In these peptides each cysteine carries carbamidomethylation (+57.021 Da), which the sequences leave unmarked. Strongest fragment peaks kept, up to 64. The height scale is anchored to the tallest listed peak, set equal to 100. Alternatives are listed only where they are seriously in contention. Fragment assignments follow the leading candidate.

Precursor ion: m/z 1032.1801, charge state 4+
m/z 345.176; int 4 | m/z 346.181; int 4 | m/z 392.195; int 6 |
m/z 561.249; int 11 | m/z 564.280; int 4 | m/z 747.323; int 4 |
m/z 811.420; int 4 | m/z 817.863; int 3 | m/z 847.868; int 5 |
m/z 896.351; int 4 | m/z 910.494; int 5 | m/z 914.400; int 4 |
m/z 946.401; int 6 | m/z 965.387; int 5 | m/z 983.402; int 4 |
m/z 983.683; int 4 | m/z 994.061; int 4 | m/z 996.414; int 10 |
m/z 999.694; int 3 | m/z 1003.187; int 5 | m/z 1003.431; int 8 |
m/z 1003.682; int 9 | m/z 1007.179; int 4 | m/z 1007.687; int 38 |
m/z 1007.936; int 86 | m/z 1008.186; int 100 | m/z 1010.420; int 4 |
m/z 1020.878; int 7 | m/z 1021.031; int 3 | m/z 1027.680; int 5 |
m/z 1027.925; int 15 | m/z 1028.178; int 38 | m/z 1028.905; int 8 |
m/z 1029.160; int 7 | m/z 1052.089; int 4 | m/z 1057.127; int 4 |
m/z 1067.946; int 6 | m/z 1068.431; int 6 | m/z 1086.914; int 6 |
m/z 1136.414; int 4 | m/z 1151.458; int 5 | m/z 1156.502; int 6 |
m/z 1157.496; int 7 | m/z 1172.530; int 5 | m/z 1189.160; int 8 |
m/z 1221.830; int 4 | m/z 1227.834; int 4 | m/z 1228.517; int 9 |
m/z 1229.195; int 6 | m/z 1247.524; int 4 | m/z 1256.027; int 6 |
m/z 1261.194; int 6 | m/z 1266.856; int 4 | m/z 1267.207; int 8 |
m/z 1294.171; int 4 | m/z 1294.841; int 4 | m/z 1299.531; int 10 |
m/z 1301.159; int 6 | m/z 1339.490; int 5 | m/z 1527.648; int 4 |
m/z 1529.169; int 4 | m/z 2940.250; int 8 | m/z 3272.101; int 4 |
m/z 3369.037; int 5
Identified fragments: 345.176 -> b3 | 392.195 -> y4 | 561.249 -> b5 | 564.280 -> y6 | 747.323 -> y14-H3PO4++ | 896.351 -> y16++ | 946.401 -> y25+++ | 996.414 -> y18++ | 1007.687 -> precursor-H3PO4++++ | 1007.936 -> precursor-H3PO4++++ isotope | 1008.186 -> precursor-H3PO4++++ 2nd isotope | 1010.420 -> b18++ | 1027.680 -> precursor-H2O++++ | 1027.925 -> precursor-NH3++++ | 1028.178 -> precursor-NH3++++ isotope | 1067.946 -> b19++ | 1172.530 -> y11 | 1189.160 -> y32+++ | 1221.830 -> b32+++ | 1261.194 -> y34+++ | 1299.531 -> y35+++ | 1527.648 -> y28-H3PO4++
Possible sequences:
1. TKDTDGNEIGEETKDEQEDTVAEHS[Phospho]DHEENVTAMGGK [strong]
PTMs: phosphorylation on S25
Molecular formula: C161H254N47O76PS
Explained intensity: 63%
Bond coverage: 11 of 36
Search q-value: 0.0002
Order taken from the database: T1-K2, T4-D5, G6-E12, T13-E18, T20-V21, A22-D26, H27-V31, M34-K37

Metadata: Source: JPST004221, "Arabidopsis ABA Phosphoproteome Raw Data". Species: Arabidopsis thaliana. Conditions of this sample: strain: Col-0; genotype: wild type; material: root; treatment: abscisic acid (ABA); dose: 50 µM; time: 0 min; extract: phosphopeptide enrichment (HAMMOC). Peptides were produced with trypsin as the protease. Recorded with HCD fragmentation (instrument: Q Exactive).